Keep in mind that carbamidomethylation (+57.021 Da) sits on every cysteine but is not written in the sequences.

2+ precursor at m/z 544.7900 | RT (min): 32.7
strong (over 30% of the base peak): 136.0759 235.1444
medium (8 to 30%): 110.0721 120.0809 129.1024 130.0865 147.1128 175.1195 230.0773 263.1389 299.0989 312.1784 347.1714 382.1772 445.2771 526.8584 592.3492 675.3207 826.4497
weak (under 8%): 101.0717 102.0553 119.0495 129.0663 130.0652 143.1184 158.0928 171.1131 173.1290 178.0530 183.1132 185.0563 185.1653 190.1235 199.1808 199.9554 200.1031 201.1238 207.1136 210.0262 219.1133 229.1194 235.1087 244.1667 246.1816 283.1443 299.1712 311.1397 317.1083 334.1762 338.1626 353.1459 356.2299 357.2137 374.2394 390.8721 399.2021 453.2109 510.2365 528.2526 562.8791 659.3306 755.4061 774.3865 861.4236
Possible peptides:
- YVAYFAQVK - 0.99
Modified residues: none
Molecular formula: C54H77N11O13
Theoretical neutral mass: 1087.5702 Da
Error: -4.4 ppm
Explained intensity: 67%
Protein: Putative tyrosine-protein phosphatase TPTE (TPTE, P56180)
Organism: Homo sapiens
Residues whose order the peaks leave open: Y1-V2
Peaks accounted for: 101.0717 -> Q immonium, 120.0809 -> F immonium, 129.1024 -> y1-H2O, 130.0865 -> y1-NH3, 136.0759 -> Y immonium, 143.1184 -> internal VA-CO, 147.1128 -> y1, 171.1131 -> internal VA, 200.1031 -> internal AQ, 207.1136 -> internal AY-CO, 219.1133 -> internal FA, 235.1087 -> internal AY, 235.1444 -> a2, 246.1816 -> y2, 263.1389 -> b2, 283.1443 -> internal YF-CO, 299.1712 -> internal AQV, 311.1397 -> internal YF, 334.1762 -> b3, 347.1714 -> internal FAQ, 356.2299 -> y3-H2O, 357.2137 -> y3-NH3, 374.2394 -> y3, 382.1772 -> internal AYF, 445.2771 -> y4, 453.2109 -> internal AYFA, 510.2365 -> internal YFAQ, 592.3492 -> y5, 755.4061 -> y6, 826.4497 -> y7

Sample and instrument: The sample material stems from Homo sapiens. Sample conditions: material: ejaculated spermatozoa. Proteolysis: trypsin. Spectra were acquired by HCD fragmentation.